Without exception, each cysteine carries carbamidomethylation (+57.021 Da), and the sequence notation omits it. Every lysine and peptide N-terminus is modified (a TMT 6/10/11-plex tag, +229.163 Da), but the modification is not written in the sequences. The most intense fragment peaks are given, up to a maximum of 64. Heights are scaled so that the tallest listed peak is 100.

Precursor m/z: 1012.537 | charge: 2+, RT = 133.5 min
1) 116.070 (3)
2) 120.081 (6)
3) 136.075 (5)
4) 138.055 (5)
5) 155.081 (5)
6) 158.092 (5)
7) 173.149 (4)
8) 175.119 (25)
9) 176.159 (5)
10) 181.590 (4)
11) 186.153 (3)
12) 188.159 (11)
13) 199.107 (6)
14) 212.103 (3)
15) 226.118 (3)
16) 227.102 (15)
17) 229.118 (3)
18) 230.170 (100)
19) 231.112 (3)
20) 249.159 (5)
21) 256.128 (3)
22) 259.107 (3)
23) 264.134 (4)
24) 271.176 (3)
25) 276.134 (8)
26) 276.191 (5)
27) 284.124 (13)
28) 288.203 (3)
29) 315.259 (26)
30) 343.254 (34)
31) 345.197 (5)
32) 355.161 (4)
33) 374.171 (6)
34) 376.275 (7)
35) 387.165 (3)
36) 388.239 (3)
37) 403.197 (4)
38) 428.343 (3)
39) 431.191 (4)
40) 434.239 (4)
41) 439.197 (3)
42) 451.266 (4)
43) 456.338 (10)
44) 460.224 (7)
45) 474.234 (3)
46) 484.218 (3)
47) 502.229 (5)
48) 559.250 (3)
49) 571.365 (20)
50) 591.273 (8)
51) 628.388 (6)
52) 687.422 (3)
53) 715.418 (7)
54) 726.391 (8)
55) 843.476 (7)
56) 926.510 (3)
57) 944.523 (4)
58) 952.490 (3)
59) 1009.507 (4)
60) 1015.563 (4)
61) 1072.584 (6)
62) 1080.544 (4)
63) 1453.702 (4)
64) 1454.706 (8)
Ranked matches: {"LIDGSQTAGPEFQYIR": "near certain, 99%"}
Modified residues: only the fixed ones; Chemical formula: C88[13C]4H143N22[15N]O28; Calculated monoisotopic mass: 2023.0577 Da; Intensity explained: 79%; Bonds covered: 13 of 15
Annotated peaks:
175.119 → y1
288.203 → y2
451.266 → y3
726.391 → y5
952.490 → y7
1009.507 → y8
1080.544 → y9
1453.702 → y13
343.254 → b1
456.338 → b2
571.365 → b3
628.388 → b4
715.418 → b5
843.476 → b6
944.523 → b7
1015.563 → b8
1072.584 → b9
158.092 → y1-NH3
271.176 → y2-NH3
434.239 → y3-NH3
926.510 → b7-H2O
315.259 → a1
428.343 → a2
687.422 → a5
155.081 → internal-GP
199.107 → internal-PE-CO
226.118 → internal-AGP
227.102 → internal-PE
229.118 → internal-ID
276.134 → internal-FQ
284.124 → internal-GPE
355.161 → internal-AGPE
374.171 → internal-PEF
431.191 → internal-GPEF
439.197 → internal-FQY
502.229 → internal-PEFQ
120.081 → imm F
136.075 → imm Y
230.170 → cleaved tag
1454.706 → y13 M+1

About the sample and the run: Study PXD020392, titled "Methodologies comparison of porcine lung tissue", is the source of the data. This sample is of Sus scrofa domesticus origin. Recorded for this sample: material: lung tissue; tmt mix: control and hydrogen sulfide inhalation lung samples; fraction: fraction 4. Proteolytic enzyme: trypsin. Fragmentation: HCD; instrument: Orbitrap Fusion Lumos.